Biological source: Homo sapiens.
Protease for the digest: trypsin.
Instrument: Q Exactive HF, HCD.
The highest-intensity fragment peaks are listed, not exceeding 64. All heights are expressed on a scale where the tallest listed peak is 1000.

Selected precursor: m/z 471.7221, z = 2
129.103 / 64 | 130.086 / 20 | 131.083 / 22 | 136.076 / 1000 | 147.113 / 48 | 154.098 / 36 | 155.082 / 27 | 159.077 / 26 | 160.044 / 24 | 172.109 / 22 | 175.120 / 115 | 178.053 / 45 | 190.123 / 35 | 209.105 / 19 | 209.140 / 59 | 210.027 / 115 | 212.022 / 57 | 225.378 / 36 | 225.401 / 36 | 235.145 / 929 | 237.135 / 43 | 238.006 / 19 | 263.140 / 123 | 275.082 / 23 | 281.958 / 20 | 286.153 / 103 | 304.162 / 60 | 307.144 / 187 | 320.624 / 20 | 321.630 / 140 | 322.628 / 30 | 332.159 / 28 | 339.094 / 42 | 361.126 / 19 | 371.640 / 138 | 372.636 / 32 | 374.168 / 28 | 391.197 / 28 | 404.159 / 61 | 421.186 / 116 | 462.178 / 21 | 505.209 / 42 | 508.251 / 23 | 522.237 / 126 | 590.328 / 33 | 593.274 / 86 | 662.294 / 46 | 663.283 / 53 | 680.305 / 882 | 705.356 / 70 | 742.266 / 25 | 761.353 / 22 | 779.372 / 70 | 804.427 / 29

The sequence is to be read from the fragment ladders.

Precursor record: m/z 471.7221 | charge 2+ | neutral mass 941.430 Da.

The y ladder begins at 19.018 (water plus a proton) and is read from the C-terminus:
y1 147.113: +128.095 = K
y2 307.144: +160.031 = C(+57.02)
y3 421.186: +114.042 = N
y4 522.237: +101.051 = T
y5 593.274: +71.037 = A
y6 680.305: +87.031 = S
y7 779.372: +99.067 = V
Intact peptide (MH+) less the final y ion: 163.06 = Y

Calculated mass 941.428 Da; matched peptide YVSATNC[Carbamidomethyl]K.

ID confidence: firm
Annotated peaks: 147.11: y1, 307.14: y2, 421.19: y3, 522.24: y4, 593.27: y5, 680.31: y6, 779.37: y7, 263.14: b2, 129.10: y1-H2O, 130.09: y1-NH3, 404.16: y3-NH3, 505.21: y4-NH3, 662.29: y6-H2O, 663.28: y6-NH3, 332.16: b3-H2O, 235.15: a2, 131.08: internal-SA-CO, 159.08: internal-SA, 275.08: internal-NC[Carbamidomethyl], 374.17: internal-SATN, 136.08: immonium Y